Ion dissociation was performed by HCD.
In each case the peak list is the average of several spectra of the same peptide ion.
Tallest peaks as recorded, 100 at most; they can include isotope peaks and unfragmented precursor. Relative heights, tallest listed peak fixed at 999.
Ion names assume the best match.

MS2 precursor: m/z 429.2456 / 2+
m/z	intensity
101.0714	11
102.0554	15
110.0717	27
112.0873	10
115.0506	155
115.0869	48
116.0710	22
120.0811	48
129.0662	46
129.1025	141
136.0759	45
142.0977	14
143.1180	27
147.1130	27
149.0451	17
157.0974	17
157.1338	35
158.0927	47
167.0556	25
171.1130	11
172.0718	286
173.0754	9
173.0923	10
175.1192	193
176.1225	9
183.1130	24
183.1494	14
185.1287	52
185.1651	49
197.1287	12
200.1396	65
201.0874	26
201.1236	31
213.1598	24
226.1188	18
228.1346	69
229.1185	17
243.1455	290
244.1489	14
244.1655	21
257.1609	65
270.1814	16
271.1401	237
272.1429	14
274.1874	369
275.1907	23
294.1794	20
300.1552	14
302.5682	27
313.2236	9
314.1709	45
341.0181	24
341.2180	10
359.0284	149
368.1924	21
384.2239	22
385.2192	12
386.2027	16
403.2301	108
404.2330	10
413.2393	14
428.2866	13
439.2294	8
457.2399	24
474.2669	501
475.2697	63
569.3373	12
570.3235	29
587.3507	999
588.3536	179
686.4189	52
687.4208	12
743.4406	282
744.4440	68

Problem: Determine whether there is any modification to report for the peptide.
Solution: Yes, modified as follows: carbamylation on the N-terminus.

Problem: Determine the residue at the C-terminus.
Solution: That is arginine (R).

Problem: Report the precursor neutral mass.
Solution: Neutral mass: 856.477 Da; formula: (m/z − 1.00728) × 2.

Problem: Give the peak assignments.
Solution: y1 +R = 175.1192, y2 +V = 274.1874, y3 +E = 403.2301, y4 +A = 474.2669, y5 +L = 587.3507, y5++ = 294.1794, y6 +V = 686.4189, y7 +G = 743.4406, b1 +[Carbamyl]-A = 115.0506, b2 +G = 172.0718, b3 +V = 271.1401, b4 +L = 384.2239, y1-NH3 = 158.0927, y2-NH3 = 257.1609, y3-H2O = 385.2192, y3-NH3 = 386.2027, y4-NH3 = 457.2399, y5-H2O = 569.3373, y5-NH3 = 570.3235, a3 = 243.1455, internal-GV-CO = 129.1025, internal-GV = 157.0974, internal-LA-CO = 157.1338, internal-AE-CO = 173.0923, internal-LA = 185.1287, internal-VL-CO = 185.1651, internal-AE = 201.0874, internal-EV-CO = 201.1236, internal-VL = 213.1598, internal-EV = 229.1185, internal-GVL = 270.1814, internal-AEV = 300.1552, internal-LAE = 314.1709, internal-GVLA = 341.2180, internal-VLAE = 413.2393, E immonium = 102.0554, R-NH3 immonium = 112.0873, b2 isotope = 173.0754, y1 isotope = 176.1225, a3 isotope = 244.1489, b3 isotope = 272.1429, y2 isotope = 275.1907, y3 isotope = 404.2330, y4 isotope = 475.2697, y5 isotope = 588.3536, y6 isotope = 687.4208, y7 isotope = 744.4440

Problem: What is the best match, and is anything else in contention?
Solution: [Carbamyl]-AGVLAEVR
Confidence: very high, 99%

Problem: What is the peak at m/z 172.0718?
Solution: For m/z 172.0718, the assignment is b2: the first 2 residues (AG), charge 1+.